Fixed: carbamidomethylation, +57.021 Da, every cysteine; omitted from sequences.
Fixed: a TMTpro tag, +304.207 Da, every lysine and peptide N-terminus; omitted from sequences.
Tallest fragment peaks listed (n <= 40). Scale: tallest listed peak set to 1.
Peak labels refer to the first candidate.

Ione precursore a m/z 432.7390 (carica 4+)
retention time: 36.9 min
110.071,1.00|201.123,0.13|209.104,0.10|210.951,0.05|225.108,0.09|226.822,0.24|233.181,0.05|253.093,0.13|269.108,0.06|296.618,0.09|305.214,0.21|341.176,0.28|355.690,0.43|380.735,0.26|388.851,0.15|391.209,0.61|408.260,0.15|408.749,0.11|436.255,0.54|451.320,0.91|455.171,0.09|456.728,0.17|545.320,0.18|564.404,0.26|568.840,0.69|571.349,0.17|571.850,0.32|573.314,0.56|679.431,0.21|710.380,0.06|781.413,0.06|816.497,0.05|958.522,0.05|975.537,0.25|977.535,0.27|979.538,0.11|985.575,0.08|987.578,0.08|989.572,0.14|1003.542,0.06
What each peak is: imm. H at 110.071 | y(1) at 451.320 | b(4)^2 at 391.209 | b(2) at 573.314 | b(1) at 436.255 | b(3)^2 at 355.690 | y(2) at 564.404 | y(3) at 679.431 | whole tag at 305.214 | a(2) at 545.320 | b(5)^2 at 456.728 | b(7)^3 at 388.851 | a(1) at 408.260 | int HD at 253.093 | y(4)^2 at 408.749 | int HA at 209.104 | int AMHD at 455.171 | b(3) at 710.380 | int MH at 269.108 | b(4) at 781.413 | y(4) at 816.497
Candidate: MHHAMHDLK
ID confidence: very strong
Modifications: only the fixed ones; Molecular formula: C63[13C]14H124N18[15N]4O18S2; Share of listed intensity explained: 64%; Bonds covered: 8 of 8; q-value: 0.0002; Measured neutral mass: 1726.927 Da

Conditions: Proteolysis was carried out with trypsin. MS used: Orbitrap Fusion Lumos.